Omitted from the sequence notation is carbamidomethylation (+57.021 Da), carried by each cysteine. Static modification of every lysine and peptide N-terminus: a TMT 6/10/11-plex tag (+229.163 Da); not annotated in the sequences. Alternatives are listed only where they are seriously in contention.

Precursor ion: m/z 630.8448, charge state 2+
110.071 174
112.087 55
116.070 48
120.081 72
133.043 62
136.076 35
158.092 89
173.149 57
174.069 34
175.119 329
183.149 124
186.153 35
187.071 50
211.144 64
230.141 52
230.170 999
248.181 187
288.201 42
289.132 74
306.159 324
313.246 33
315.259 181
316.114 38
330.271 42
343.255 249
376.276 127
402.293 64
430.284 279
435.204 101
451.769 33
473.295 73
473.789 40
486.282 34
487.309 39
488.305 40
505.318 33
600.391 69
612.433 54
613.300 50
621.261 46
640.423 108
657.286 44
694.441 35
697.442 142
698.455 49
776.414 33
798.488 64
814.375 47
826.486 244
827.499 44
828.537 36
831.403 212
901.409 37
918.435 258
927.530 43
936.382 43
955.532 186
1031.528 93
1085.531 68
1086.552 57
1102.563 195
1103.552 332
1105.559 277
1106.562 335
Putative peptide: LSPLGEEMR (secure)
PTMs: only the fixed ones | Molecular formula: C51[13C]4H94N13[15N]O17S | Precursor error: +0.3 ppm | Share of listed intensity explained: 59% | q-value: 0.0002 | Organism: Homo sapiens
Interpreted peaks: 175.119 is y1 | 306.159 is y2 | 435.204 is y3 | 621.261 is y5 | 831.403 is y7 | 918.435 is y8 | 343.255 is b1 | 430.284 is b2 | 640.423 is b4 | 697.442 is b5 | 826.486 is b6 | 955.532 is b7 | 158.092 is y1-NH3 | 289.132 is y2-NH3 | 814.375 is y7-NH3 | 901.409 is y8-NH3 | 315.259 is a1 | 402.293 is a2 | 798.488 is a6 | 927.530 is a7 | 183.149 is int(PL-CO) | 187.071 is int(GE) | 211.144 is int(PL) | 316.114 is int(GEE) | 112.087 is imm R-NH3 | 230.170 is intact tag

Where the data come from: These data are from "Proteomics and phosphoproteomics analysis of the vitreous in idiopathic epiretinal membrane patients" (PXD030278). Organism(s): Homo sapiens. Experimental condition: material: vitreous humor. Protease: trypsin. Mass spectrometer: Orbitrap Exploris 480. Fragmentation method: HCD.